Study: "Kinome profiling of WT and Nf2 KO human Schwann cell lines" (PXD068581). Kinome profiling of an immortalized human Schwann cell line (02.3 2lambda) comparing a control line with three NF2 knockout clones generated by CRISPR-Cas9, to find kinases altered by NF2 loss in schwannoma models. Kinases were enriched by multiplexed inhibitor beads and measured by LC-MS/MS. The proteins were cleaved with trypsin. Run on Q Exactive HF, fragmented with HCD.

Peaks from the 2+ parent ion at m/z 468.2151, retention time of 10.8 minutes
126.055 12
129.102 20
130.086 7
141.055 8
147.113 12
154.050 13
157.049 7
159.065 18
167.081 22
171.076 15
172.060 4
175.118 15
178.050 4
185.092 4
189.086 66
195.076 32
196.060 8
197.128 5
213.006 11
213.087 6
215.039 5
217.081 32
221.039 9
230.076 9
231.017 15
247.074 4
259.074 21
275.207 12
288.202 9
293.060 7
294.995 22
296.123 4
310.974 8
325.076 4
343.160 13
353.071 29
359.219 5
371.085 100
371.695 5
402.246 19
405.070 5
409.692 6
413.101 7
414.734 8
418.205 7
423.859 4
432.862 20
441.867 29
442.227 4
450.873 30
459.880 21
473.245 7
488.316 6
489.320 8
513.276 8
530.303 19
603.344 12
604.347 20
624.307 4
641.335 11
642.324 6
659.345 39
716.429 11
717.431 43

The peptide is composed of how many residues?
7 residues long.

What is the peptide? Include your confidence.
* EM[+15.9949]EQNLR - very strong, 99%

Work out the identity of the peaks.
659.345: y5, 259.074: b2-H2O, 530.303: y4, 402.246: y3, 175.118: y1, 641.335: y5-H2O, 288.202: y2, 513.276: y4-NH3, 213.087: b2-CH4SO, 642.324: y5-NH3

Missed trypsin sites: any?
Zero missed sites.